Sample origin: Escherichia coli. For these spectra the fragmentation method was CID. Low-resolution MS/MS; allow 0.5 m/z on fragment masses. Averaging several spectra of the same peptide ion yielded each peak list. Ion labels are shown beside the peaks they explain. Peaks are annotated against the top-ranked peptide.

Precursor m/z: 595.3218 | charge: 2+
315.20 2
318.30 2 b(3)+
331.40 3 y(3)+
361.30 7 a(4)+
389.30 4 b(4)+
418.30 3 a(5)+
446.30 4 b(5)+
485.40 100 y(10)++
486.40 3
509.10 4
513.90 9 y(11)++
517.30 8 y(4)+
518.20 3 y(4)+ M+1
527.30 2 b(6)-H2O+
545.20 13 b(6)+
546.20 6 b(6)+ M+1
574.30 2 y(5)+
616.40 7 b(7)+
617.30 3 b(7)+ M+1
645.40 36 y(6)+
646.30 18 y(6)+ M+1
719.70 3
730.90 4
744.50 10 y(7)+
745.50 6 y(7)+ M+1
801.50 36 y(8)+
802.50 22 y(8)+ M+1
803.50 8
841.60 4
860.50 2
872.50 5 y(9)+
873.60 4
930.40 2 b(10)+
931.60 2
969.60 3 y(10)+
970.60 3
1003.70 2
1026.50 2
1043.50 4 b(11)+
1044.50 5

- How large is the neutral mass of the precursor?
  Mass (neutral) 1188.629 Da, computed as (m/z − 1.00728) × 2.

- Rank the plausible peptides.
  YGPAGVAGWAIK
Estimated probability: 99%

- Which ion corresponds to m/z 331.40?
  It is y(3)+ at m/z 331.40: the last 3 residues (AIK), charge 1+.

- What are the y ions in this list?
  y3, y4, y5, y6, y7, y8, y9, y10 and y11.